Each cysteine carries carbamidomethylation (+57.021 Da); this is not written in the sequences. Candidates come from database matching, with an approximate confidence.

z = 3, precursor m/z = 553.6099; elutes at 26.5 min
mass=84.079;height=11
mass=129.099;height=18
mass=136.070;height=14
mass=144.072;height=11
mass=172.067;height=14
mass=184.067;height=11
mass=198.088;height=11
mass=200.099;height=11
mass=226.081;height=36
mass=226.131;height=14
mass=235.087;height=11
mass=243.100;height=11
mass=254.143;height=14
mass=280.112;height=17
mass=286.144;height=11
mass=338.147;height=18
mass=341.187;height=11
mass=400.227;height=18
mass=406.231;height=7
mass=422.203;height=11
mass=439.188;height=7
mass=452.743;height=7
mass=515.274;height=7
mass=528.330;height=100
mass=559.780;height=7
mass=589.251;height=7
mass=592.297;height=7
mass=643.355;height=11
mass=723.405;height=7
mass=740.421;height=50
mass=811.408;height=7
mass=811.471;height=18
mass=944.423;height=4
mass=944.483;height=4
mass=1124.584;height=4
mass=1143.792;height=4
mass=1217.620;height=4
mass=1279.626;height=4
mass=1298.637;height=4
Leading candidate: NGAQAVCFAPDKPQR, 99%
Mods: only the fixed ones | Error: +5.1 ppm | Intensity explained: 60% | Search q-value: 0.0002
What each peak is: 400.227: y(3), 528.330: y(4), 643.355: y(5), 740.421: y(6), 811.471: y(7), 406.231: y(7)^2+, 559.780: y(9)^2+, 1217.620: y(10), 172.067: b(2), 243.100: b(3), 286.144: y(2)-NH3, 723.405: y(6)-NH3, 226.081: b(3)-NH3, 144.072: a(2), 341.187: int PDK, 84.079: immonium K-NH3

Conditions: Phosphopeptide enrichment by HAMMOC (hydroxy acid-modified metal oxide chromatography) followed by LC-MS/MS; some runs analyse a precipitate fraction. The proteins were cleaved with trypsin.